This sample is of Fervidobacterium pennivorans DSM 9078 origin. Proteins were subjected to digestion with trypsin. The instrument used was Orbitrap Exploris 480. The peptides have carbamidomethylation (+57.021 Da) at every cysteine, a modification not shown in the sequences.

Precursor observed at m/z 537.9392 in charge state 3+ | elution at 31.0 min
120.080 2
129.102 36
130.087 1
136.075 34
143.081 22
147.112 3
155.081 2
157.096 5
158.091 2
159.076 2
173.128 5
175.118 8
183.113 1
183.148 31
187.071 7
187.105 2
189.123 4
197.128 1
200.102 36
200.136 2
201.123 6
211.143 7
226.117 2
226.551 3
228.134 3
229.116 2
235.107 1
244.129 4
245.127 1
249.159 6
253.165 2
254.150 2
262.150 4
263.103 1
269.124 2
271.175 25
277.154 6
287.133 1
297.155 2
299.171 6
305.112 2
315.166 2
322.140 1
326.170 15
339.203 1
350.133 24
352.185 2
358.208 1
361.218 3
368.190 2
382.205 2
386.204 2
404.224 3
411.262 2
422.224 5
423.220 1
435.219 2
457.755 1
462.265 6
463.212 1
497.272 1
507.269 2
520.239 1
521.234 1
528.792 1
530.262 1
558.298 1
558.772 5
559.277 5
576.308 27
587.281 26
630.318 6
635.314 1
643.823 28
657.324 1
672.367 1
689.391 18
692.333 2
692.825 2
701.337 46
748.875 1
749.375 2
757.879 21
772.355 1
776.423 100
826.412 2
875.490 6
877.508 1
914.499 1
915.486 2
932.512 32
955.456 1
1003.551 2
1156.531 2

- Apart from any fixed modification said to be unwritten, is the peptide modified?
  No modification to report.

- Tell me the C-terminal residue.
  That is arginine (R).

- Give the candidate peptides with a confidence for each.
  PLDLGGSEGRPEATGR (confident, 99%)

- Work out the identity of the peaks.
  158.091 (y1-17), 175.118 (y1), 183.148 (a2), 211.143 (b2), 228.134 (internal LGG), 315.166 (internal LGGS), 326.170 (b3), 404.224 (y4), 422.224 (y8(2+)), 530.262 (y10(2+)), 558.772 (y11(2+)), 559.277 (y11(2+) iso1), 587.281 (y12(2+)), 630.318 (y6), 635.314 (y13-17(2+)), 643.823 (y13(2+)), 692.333 (y14-18(2+)), 692.825 (y14-17(2+)), 701.337 (y14(2+)), 748.875 (y15-18(2+)), 749.375 (y15-18(2+) iso1), 757.879 (y15(2+)), 826.412 (y8-17), 955.456 (y9-17), 1156.531 (y12-17)

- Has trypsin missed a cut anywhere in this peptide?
  Zero.